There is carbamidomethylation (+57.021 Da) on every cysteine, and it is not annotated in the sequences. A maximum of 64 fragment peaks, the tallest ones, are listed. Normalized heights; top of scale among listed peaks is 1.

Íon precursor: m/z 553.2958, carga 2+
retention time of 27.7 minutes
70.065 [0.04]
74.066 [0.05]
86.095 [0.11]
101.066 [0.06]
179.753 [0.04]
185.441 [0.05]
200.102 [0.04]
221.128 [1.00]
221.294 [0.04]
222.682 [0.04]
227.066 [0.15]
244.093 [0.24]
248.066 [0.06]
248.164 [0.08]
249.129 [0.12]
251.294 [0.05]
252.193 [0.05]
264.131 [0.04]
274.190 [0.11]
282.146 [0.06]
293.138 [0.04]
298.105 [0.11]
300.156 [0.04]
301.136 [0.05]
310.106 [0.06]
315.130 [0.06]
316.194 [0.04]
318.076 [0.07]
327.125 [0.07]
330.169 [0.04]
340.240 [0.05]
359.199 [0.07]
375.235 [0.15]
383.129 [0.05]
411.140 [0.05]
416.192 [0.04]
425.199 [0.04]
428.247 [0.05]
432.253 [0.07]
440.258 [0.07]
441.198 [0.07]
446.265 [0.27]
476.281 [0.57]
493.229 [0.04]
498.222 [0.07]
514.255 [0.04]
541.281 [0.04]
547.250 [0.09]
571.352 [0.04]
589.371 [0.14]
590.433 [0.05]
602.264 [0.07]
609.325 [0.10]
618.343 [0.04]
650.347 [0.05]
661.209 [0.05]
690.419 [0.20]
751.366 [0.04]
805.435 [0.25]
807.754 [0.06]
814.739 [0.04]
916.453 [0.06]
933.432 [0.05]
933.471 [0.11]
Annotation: 274.190: y2, 375.235: y3, 476.281: y4, 589.371: y5, 690.419: y6, 805.435: y7, 571.352: y5-H2O, 315.130: internal-AQD, 330.169: internal-DTL, 86.095: L/I immonium
Ranked matches:
  TAQDTLTTVR (0.99)
PTMs: none | Chemical formula: C45H80N14O18 | Theoretical neutral mass: 1104.5775 Da | Backbone bonds with an ion: 6 of 9 | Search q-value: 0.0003 | Protein match: Apolipoprotein C-III (APOC3, A0ABI7YC48) | Order not fixed by the main ion series: T1-Q3, V9-R10

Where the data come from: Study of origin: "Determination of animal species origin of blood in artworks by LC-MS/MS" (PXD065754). Experimental condition: extract: tryptic peptide digest. Peptides were produced with trypsin as the protease. The instrument used was timsTOF HT.